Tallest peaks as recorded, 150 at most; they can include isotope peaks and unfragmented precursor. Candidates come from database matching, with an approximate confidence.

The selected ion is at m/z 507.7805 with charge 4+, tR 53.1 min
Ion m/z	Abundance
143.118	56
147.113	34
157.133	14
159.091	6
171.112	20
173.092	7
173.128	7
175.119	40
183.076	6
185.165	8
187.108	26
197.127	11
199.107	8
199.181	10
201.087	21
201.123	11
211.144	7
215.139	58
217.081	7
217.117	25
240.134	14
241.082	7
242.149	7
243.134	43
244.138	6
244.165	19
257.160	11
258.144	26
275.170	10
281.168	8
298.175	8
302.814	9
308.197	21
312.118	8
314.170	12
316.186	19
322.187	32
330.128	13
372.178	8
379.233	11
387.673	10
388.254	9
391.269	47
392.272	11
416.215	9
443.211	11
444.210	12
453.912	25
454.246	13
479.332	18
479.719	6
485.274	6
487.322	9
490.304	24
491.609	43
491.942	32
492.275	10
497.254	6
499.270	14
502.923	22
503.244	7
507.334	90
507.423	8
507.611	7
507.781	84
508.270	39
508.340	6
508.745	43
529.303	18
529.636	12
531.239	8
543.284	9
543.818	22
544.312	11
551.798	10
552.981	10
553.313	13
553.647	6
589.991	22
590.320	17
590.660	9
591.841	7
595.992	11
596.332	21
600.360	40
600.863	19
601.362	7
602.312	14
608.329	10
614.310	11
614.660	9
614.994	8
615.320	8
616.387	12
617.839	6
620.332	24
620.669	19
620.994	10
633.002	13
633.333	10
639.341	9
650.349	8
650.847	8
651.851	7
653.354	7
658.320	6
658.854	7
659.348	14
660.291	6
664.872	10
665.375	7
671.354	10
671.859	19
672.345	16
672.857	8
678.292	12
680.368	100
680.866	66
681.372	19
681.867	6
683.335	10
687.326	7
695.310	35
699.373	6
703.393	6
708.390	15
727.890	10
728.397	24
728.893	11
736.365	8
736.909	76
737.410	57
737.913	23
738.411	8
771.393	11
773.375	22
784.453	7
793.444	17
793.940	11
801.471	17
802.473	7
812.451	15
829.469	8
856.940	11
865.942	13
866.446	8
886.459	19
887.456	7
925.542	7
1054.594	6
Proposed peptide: LEEAILGSIGARQEMVRR (prob. 0.99)
PTMs: none | Matched intensity: 41% | Cleavages seen: 8 of 17 | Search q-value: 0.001 | From protein: Dedicator of cytokinesis protein 7 (Dock7, Q8R1A4) | Position in protein: 1395-1412 | Observed mass: 2027.093 Da
Assigned peaks: 680.368 [y12(2+)], 507.781 [precursor(4+)], 736.909 [y13(2+)], 680.866 [y12(2+) isotope], 215.139 [a2], 737.410 [y13(2+) isotope], 491.609 [y13(3+)], 243.134 [b2], 175.119 [y1], 491.942 [y13(3+) isotope], 258.144 [LGS internal], 453.912 [y12(3+)], 728.397 [y13-NH3(2+)], 737.913 [y13(2+) 2nd isotope], 596.332 [y16(3+) isotope], 681.372 [y12(2+) 2nd isotope], 671.859 [y12-NH3(2+)], 529.303 [y14(3+)], 793.444 [y14(2+)], 708.390 [b7-H2O], 240.134 [LGS-H2O internal], 454.246 [y12(3+) isotope], 330.128 [EEA internal], 553.313 [y15(3+) isotope], 529.636 [y14(3+) isotope], 314.170 [EAI internal], 595.992 [y16(3+)], 793.940 [y14(2+) isotope], 728.893 [y13-NH3(2+) isotope], 443.211 [b4], 492.275 [y13(3+) 2nd isotope], 552.981 [y15(3+)], 551.798 [y9(2+)], 671.354 [y12-H2O(2+)], 543.284 [y9-NH3(2+)], 372.178 [b3], 281.168 [y4(2+)], 738.411 [y13(2+) 3rd isotope], 312.118 [EEA-H2O internal], 784.453 [y14-H2O(2+)], 242.149 [IGA internal], 553.647 [y15(3+) 2nd isotope], 244.138 [b2 isotope], 681.867 [y12(2+) 3rd isotope]

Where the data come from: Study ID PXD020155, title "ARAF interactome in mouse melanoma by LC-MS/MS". Organism of origin: Mus musculus. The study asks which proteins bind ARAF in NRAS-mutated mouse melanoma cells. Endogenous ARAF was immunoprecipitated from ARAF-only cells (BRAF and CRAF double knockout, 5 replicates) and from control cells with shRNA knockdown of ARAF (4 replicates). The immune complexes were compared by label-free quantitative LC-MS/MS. Conditions of this sample: strain: NRAS-mutated mouse melanoma cells; material: cultured melanoma cells; medium: HAM F-12 with 10% fetal bovine serum; extract: anti-ARAF immunoprecipitation, on-bead tryptic digest. Enzyme: trypsin. Recorded with HCD fragmentation (instrument: Q Exactive HF-X).